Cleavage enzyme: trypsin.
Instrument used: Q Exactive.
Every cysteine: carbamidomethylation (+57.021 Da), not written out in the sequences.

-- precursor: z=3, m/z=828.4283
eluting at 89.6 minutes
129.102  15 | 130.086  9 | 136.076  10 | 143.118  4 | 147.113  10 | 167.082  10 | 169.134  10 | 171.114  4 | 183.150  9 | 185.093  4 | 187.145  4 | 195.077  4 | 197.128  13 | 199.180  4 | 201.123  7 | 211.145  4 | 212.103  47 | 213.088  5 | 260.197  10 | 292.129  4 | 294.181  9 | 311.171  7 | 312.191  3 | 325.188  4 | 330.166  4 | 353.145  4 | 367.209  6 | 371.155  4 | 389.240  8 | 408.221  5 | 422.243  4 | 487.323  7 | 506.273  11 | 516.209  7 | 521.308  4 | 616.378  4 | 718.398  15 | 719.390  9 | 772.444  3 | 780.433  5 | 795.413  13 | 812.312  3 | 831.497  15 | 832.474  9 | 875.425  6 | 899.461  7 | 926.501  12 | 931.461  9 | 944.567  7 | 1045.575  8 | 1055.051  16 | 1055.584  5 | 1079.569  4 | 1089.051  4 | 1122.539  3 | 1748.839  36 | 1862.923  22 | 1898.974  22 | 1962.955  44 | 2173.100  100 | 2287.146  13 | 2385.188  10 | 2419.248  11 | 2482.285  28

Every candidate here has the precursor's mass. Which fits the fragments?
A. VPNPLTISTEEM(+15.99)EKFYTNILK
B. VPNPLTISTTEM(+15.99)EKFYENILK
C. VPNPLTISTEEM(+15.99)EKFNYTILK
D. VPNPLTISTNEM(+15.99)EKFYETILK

Choice B (VPNPLTISTTEM(+15.99)EKFYENILK). A count of matched b and y ions gives 13 for A, 15 for B, 12 for C and 12 for D.

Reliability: firm
Annotated peaks: 147.113 (y1 +K) | 260.197 (y2 +L) | 187.145 (y3++ +I) | 487.323 (y4 +N) | 616.378 (y5 +E) | 926.501 (y7 +FY) | 1748.839 (y14) | 931.461 (y15++ +I) | 1962.955 (y16 +T) | 2173.100 (y18 +PL) | 2287.146 (y19 +N) | 197.128 (b2 +VP) | 311.171 (b3 +N) | 408.221 (b4 +P) | 521.308 (b5 +L) | 129.102 (y1-H2O) | 130.086 (y1-NH3) | 899.461 (y15-CH4SO++) | 1898.974 (y16-CH4SO) | 169.134 (a2) | 183.150 (internal PL-CO) | 201.123 (internal IS) | 211.145 (internal PL) | 212.103 (internal PN) | 294.181 (internal PLT-H2O) | 312.191 (internal PLT) | 325.188 (internal NPL) | 136.076 (Y immonium)